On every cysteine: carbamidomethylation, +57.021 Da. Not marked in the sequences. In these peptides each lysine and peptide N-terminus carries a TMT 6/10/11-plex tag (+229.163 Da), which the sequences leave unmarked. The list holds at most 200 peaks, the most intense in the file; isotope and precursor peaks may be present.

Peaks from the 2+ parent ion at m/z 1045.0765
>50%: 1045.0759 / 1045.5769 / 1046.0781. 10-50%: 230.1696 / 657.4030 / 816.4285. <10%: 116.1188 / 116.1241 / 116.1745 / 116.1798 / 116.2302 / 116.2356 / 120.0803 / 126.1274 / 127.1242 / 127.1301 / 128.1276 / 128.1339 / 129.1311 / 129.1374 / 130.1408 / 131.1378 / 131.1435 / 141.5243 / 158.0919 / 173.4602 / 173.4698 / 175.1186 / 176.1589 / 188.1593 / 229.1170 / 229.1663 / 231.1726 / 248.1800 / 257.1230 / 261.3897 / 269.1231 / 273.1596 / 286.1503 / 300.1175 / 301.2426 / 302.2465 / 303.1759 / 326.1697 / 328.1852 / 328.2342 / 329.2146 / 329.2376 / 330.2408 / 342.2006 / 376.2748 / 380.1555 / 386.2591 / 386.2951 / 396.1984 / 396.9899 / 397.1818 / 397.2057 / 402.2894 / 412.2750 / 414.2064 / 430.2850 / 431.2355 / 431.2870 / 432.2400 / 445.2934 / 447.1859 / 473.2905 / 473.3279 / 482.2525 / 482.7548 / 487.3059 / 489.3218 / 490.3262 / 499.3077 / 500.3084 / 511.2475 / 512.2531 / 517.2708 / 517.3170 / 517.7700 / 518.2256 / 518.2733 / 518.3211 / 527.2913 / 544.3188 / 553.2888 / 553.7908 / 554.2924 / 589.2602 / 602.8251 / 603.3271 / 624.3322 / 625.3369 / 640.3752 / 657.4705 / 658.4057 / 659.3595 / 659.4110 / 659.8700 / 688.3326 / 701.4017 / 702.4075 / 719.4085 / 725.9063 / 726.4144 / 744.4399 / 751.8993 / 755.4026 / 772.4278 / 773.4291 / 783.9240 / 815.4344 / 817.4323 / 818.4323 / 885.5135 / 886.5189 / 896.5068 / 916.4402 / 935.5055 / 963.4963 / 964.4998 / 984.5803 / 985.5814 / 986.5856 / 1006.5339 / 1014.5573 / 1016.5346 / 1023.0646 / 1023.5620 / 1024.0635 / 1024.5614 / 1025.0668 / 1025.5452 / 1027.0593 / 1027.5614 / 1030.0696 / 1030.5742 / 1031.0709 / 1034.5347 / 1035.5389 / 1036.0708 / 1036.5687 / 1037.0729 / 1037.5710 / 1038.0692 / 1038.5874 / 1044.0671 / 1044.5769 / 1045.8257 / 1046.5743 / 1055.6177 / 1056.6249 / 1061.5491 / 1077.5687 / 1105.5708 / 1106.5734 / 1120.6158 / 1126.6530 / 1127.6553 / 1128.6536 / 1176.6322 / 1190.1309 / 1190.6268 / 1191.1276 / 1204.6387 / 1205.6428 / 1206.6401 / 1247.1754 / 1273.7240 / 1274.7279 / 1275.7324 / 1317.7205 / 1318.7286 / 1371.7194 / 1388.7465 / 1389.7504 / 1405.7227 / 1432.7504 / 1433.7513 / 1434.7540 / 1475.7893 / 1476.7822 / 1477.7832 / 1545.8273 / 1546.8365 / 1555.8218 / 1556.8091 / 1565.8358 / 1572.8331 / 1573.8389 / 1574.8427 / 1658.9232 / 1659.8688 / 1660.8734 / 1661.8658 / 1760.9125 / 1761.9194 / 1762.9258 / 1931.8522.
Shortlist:
1. VTSPSDFAAVLDLLQQR [0.99]
Monoisotopic mass: 2088.1418 Da; Matched intensity: 89%; Backbone bonds with an ion: 16 of 16; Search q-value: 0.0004; Taxon: Chaetomium thermophilum; Measured neutral mass: 2088.138 Da; Order not shown by the fragments: none
Assigned peaks: immonium F 120.0803, reporter 126.1274, reporter 127.1242, reporter 127.1301, reporter 128.1276, reporter 128.1339, reporter 129.1311, reporter 129.1374, reporter 130.1408, reporter 131.1378, reporter 131.1435, y_1-NH3 158.0919, y_1 175.1186, internal LD 229.1170, tag ion 230.1696, tag ion isotope 231.1726, internal QQ 257.1230, y_2-NH3 286.1503, internal PSD 300.1175, a_1 301.2426, a_1 isotope 302.2465, y_2 303.1759, internal VLD 328.1852, b_1 329.2376, b_1 isotope 330.2408, internal LDL 342.2006, a_2 402.2894, b_2-H2O 412.2750, y_3-NH3 414.2064, b_2 430.2850, y_3 431.2355, b_2 isotope 431.2870, y_3 isotope 432.2400, internal PSDF 447.1859, a_3 489.3218, a_3 isotope 490.3262, b_3-H2O 499.3077, b_3-H2O isotope 500.3084, b_3 517.3170, internal PSDFA 518.2256, y_4-NH3 527.2913, y_4 544.3188, internal PSDFAA 589.2602, y_5-NH3 640.3752, y_5 657.4030, y_5 isotope 658.4057, y_5 2nd isotope 659.4110, b_5 701.4017, b_5 isotope 702.4075, y_6-NH3 755.4026, y_6 772.4278, y_6 isotope 773.4291, b_6 816.4285, b_6 isotope 817.4323, b_6 2nd isotope 818.4323, y_7 885.5135, y_7 isotope 886.5189, a_7 935.5055, b_7 963.4963, b_7 isotope 964.4998, y_8 984.5803, y_8 isotope 985.5814, y_8 2nd isotope 986.5856, a_8 1006.5339, b_8 1034.5347, b_8 isotope 1035.5389, prec-H2O++ 1036.0708, prec-NH3++ 1036.5687, prec-NH3++ isotope 1037.0729, prec-NH3++ 2nd isotope 1037.5710, prec-NH3++ 3rd isotope 1038.0692, y_9-NH3 1038.5874, prec++ 1045.0759, prec++ isotope 1045.5769, prec++ 2nd isotope 1046.0781, prec++ 3rd isotope 1046.5743, y_9 1055.6177, y_9 isotope 1056.6249, a_9 1077.5687, b_9 1105.5708, b_9 isotope 1106.5734, y_10 1126.6530, y_10 isotope 1127.6553, y_10 2nd isotope 1128.6536, b_10 1204.6387, b_10 isotope 1205.6428, b_10 2nd isotope 1206.6401, y_11 1273.7240, y_11 isotope 1274.7279, y_11 2nd isotope 1275.7324, b_11 1317.7205, b_11 isotope 1318.7286, y_12-NH3 1371.7194, y_12 1388.7465, y_12 isotope 1389.7504, b_12 1432.7504, b_12 isotope 1433.7513, b_12 2nd isotope 1434.7540, y_13 1475.7893, y_13 isotope 1476.7822, y_13 2nd isotope 1477.7832, b_13 1545.8273, b_13 isotope 1546.8365, y_14-NH3 1555.8218, y_14 1572.8331, y_14 isotope 1573.8389, y_14 2nd isotope 1574.8427, b_14 1658.9232, y_15 1659.8688, y_15 isotope 1660.8734, y_15 2nd isotope 1661.8658, y_16 1760.9125, y_16 isotope 1761.9194, y_16 2nd isotope 1762.9258

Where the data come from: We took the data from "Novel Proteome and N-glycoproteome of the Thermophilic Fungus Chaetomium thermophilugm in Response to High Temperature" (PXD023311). Sample origin: Thermochaetoides thermophila. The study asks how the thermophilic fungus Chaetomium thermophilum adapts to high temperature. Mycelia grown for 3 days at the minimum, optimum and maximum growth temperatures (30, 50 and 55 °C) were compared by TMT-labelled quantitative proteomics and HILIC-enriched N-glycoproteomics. Experimental condition: strain: CGMCC 3.17990; material: mycelium; medium: CCM medium; time: 3 days growth; temperature: 30, 50 and 55 °C mixed in one TMT set; fraction: 2. Protease: trypsin. The fragmentation method was HCD, and the measurements were made on Q Exactive Plus.